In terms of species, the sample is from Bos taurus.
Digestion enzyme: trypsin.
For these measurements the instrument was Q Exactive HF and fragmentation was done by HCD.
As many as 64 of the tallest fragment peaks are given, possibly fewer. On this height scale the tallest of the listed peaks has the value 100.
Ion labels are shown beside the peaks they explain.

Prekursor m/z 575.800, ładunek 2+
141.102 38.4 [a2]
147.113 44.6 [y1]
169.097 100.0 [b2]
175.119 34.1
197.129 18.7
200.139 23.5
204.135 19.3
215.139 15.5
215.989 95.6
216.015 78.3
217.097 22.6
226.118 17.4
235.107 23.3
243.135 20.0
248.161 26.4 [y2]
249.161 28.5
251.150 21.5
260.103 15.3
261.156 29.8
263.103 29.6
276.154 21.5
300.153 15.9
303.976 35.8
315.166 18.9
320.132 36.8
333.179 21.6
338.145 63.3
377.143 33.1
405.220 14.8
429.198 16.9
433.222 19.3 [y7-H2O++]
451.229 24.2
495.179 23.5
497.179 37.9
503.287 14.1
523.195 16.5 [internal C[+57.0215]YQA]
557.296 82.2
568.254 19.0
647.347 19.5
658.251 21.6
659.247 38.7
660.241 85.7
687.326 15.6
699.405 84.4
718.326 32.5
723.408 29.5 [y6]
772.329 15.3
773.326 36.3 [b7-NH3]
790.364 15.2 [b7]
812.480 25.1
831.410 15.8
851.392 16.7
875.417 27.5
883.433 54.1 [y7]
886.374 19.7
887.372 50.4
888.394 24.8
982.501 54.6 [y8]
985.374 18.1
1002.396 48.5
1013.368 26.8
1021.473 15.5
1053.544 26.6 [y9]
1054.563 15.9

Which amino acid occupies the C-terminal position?
It is lysine (K).

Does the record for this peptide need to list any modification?
Yes. The peptide carries the following: carbamidomethylation on C4.

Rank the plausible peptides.
* PAVC[+57.0215]YQAITK	firm, 99%

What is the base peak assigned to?
For m/z 169.097, the assignment is b2: the first 2 residues (PA), charge 1+.

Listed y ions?
y1, y2, y6, y7, y8 and y9.

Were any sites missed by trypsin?
None.